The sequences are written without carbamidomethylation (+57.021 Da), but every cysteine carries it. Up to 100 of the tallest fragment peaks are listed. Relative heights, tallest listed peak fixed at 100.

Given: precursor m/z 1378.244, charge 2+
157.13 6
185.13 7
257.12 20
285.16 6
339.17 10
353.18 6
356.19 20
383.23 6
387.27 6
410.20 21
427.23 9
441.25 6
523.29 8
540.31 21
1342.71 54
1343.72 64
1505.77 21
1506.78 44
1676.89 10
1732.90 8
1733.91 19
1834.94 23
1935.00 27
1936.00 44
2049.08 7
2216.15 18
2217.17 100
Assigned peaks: {"387.27": "y3", "1342.71": "y13", "1505.77": "y14", "1732.90": "y17", "1935.00": "y19", "2216.15": "y22", "185.13": "b2", "441.25": "b5", "540.31": "b6", "523.29": "b6-NH3", "157.13": "a2", "257.12": "int(AAN)", "285.16": "int(ANV)", "356.19": "int(AANV)", "383.23": "int(PAIT)", "1343.72": "y13 isotope", "1936.00": "y19 isotope"}
Possible sequences:
1. AIAANVPAITTGGIYPGVSNVMAAELVR [0.90]
Modified residues: none
Formula: C122H203N33O37S
Calculated mass: 2754.4738 Da
Explained intensity: 58%
Bonds covered: 8 of 27
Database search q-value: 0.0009
From protein: Saccharopine dehydrogenase NADP binding domain-containing protein (KK1_021672, A0A151TLY9)
Protein positions: 159-186
Species: Cajanus cajan
Precursor neutral mass: 2754.473 Da
Order not fixed by the main ion series: A1-I2, A3-N5, P7-I9, G12-I14, P16-E25, L26-R28

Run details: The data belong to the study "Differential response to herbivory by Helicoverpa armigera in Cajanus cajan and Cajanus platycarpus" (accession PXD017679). The sample is from Cajanus cajan. Experimental condition: material: leaf. The peptides come from proteins digested with trypsin. Note that the instrument was Q Exactive HF.